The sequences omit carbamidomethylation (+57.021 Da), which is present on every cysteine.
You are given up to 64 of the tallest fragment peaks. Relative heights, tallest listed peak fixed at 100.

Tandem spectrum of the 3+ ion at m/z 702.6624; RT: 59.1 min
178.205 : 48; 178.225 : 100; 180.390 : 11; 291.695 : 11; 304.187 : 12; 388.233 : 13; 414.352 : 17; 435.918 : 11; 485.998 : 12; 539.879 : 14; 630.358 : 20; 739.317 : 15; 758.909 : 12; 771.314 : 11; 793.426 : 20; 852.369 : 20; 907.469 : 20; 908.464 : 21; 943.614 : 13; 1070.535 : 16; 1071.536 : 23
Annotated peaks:
y(3) +VNR 388.233
y(5) +EI 630.358
y(6) +Y 793.426
y(7) +N 907.469
y(8) +Y 1070.535
b(6) 852.369
Peptide candidates:
- K[GG]NYMSNPSYNYEIVNR	probable, 90%
Mods: a diglycine remnant of ubiquitin on K1
Elemental formula: C91H136N26O30S
Calculated monoisotopic mass: 2104.9636 Da
Mass error: +0.8 ppm
Matched intensity: 25%
Source protein: Cytoplasmic dynein 1 heavy chain 1 (DYNC1H1, Q14204)
Location: 3369-3384
Order not shown by the fragments: K1-N6, P7-S8, E12-I13, V14-R16

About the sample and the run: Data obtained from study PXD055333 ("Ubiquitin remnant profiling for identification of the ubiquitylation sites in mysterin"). The biological source of the sample is Homo sapiens. Sample conditions: strain: HEK293T; material: cells; extract: K-ε-GG ubiquitin remnant peptide enrichment. Proteolysis: trypsin. Spectra were recorded on Orbitrap Fusion Lumos using HCD fragmentation.